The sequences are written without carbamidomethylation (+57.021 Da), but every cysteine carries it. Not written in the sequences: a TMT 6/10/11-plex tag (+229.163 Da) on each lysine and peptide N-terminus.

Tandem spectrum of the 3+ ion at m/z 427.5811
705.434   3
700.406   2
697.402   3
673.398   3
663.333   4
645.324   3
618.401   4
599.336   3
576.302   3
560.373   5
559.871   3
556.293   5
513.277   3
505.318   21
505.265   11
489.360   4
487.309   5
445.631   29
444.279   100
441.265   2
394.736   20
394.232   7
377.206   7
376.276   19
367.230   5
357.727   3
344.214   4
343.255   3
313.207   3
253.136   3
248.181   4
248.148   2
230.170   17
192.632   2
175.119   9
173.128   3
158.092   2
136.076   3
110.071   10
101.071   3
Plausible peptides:
1. M[Oxidation]QASIEK	almost certain, 99%
PTMs: oxidation on M1 | Chemical formula: C49[13C]8H99N11[15N]2O17S | Precursor mass error: +0.2 ppm | Explained intensity: 32% | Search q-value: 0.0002 | Protein match: Nucleophosmin (Npm1, P13084) | Protein's organism: Rattus norvegicus | Residues whose order the peaks leave open: none
Assignments: 101.071 (immonium Q), 230.170 (cleaved tag), 344.214 (y4-H2O 2+), 376.276 (y1), 377.206 (b1), 441.265 (b2-CH4SO), 487.309 (y2-H2O), 505.265 (b2), 505.318 (y2), 576.302 (b3), 599.336 (b4-CH4SO), 618.401 (y3), 645.324 (b4-H2O), 663.333 (b4), 705.434 (y4)

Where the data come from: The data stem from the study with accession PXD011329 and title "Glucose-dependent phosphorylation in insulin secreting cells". Organism(s): Rattus norvegicus. Sample details: strain: INS-1E; material: cell lysate; medium: Krebs-Ringer bicarbonate HEPES buffer; multiplexed conditions: high glucose 16.7 mM and low glucose 2.5 mM at 5, 30 and 60 min. Proteolysis was carried out with trypsin. These spectra were measured on LTQ Orbitrap Elite.